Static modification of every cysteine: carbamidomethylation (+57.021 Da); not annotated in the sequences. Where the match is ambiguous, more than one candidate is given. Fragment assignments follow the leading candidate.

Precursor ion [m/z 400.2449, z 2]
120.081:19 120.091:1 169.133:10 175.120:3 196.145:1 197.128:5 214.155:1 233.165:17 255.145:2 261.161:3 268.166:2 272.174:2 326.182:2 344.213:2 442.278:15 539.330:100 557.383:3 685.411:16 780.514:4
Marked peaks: 120.081 imm(F), 169.133 PV-28 internal, 175.120 y1, 197.128 PV internal, 233.165 a2, 255.145 y2-17, 261.161 b2, 268.166 PVA internal, 272.174 y2, 326.182 y3-17, 442.278 y4, 539.330 y5
Peptide call: LFPVAPR
Certainty: 95%
Mass error: +0.0 ppm
Explained intensity: 86%
Bond coverage: 4 of 6
Species: Homo sapiens
Specificity: one end was not made by the enzyme
Residues the ladder does not order: L1-F2, V4-A5

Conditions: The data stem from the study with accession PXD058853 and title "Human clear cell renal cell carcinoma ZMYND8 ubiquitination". Sample species: Homo sapiens. The study asks how the ubiquitin ligase adaptor SPOP modifies ZMYND8 in clear cell renal cell carcinoma and drives mTOR inhibitor resistance. For this dataset, tagged ZMYND8 was co-expressed with ubiquitin and SPOP in 293T cells and immunopurified (anti-HA or anti-Flag) to map ubiquitination sites. Experimental condition: strain: HEK293T; material: cell lysate immunoprecipitate; genotype: overexpression of tagged ZMYND8, ubiquitin and SPOP. Digestion enzyme: trypsin. The experiment used LTQ Orbitrap Elite as its mass spectrometer. Multiply charged fragments may be listed at their singly charged m/z, since the data were charge-deconvoluted.